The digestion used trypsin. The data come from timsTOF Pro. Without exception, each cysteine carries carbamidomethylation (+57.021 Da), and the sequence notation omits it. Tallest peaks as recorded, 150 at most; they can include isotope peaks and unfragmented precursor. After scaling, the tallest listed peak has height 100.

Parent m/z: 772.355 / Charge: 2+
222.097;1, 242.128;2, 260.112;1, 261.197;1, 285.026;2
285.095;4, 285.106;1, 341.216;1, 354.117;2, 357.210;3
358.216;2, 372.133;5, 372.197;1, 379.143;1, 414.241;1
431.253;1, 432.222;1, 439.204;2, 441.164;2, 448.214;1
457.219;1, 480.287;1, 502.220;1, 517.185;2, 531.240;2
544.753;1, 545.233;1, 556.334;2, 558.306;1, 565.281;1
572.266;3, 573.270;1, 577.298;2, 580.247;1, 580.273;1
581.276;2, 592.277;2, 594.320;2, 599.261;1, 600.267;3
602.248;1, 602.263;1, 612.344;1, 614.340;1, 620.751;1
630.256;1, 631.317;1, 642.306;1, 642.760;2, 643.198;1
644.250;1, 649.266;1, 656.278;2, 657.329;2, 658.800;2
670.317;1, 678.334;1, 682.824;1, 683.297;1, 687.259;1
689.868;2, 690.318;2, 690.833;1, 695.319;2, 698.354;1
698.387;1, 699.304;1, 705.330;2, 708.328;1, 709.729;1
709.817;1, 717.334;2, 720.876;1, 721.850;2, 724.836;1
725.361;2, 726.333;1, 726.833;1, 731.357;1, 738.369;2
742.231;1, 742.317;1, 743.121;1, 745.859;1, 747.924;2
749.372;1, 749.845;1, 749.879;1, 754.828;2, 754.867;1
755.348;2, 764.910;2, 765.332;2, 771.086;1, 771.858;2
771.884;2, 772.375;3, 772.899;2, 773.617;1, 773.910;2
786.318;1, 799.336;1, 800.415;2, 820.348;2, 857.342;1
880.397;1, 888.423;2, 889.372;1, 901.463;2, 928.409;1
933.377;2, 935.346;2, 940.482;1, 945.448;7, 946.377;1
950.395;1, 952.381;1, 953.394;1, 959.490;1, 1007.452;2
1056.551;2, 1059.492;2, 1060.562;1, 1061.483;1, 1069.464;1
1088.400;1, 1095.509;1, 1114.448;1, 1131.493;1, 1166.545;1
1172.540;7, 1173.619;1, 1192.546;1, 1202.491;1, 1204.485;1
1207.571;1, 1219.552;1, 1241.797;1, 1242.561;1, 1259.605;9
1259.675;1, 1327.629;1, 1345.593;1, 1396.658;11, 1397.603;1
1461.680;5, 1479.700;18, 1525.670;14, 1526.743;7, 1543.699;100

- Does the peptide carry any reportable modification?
  Yes, it bears oxidation on M1.

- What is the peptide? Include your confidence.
  1. M[Oxidation]HSLNGYMYGNLK: confident

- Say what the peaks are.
  1543.699 precursor; 1396.658 y12; 1259.605 y11; 945.448 y8; 372.133 b3; 357.210 y3-NH3; 594.320 y5; 577.298 y5-NH3; 755.348 b7-CH4SO; 656.278 b6; 888.423 y7; 354.117 b3-H2O; 1059.492 y9; 725.361 y6; 642.760 b11^2; 690.318 y12-NH3^2; 699.304 b12^2; 431.253 y4; 414.241 y4-NH3; 928.409 y8-NH3; 599.261 b5; 285.106 b2; 950.395 b8; 708.328 y6-NH3; 1397.603 b12; 1242.561 y11-NH3